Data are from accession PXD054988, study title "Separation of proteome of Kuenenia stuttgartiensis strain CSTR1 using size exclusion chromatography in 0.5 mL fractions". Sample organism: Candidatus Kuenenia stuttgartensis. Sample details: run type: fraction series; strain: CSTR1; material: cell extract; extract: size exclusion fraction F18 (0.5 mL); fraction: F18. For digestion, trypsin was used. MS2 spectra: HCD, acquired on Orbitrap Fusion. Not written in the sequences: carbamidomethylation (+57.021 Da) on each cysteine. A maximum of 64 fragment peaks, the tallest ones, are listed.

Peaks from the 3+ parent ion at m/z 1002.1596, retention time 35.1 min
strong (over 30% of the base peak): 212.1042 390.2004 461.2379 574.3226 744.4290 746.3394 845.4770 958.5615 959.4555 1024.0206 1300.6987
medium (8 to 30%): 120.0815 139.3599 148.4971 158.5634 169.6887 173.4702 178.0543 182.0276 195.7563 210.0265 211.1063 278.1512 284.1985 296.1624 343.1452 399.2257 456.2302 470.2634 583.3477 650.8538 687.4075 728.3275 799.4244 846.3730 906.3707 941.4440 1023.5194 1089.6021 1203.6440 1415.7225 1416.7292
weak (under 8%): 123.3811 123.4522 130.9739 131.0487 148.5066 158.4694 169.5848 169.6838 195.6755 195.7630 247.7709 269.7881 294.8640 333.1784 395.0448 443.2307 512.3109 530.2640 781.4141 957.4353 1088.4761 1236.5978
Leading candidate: LGILDASECPPTFSTDPNMITGIIAGGEK (high)
Chemical formula: C130H210N32O45S2; Error: +0.0 ppm; Share of listed intensity explained: 69%; Backbone bonds with an ion: 17 of 28; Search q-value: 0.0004; Residues the ladder does not order: L1-I3, L4-D5, S7-E8, P10-T15, G27-K29
Identified fragments: y_3 (333.1784) | y_4 (390.2004) | y_5 (461.2379) | y_6 (574.3226) | y_7 (687.4075) | y_8 (744.4290) | y_9 (845.4770) | y_10 (958.5615) | y_11 (1089.6021) | y_12 (1203.6440) | y_13 (1300.6987) | y_13^2 (650.8538) | y_14 (1415.7225) | y_20^2 (1023.5194) | b_3 (284.1985) | b_5 (512.3109) | b_6 (583.3477) | b_8 (799.4244) | b_9 (959.4555) | y_5-18 (443.2307) | b_8-18 (781.4141) | b_9-18 (941.4440) | b_12-18 (1236.5978) | PN internal (212.1042) | PPT-18 internal (278.1512) | PPT internal (296.1624) | PNM internal (343.1452) | GILD internal (399.2257) | PNMI internal (456.2302) | PPTFS internal (530.2640) | Imm-F (120.0815) | y_20^2+i (1024.0206) | y_14+i (1416.7292)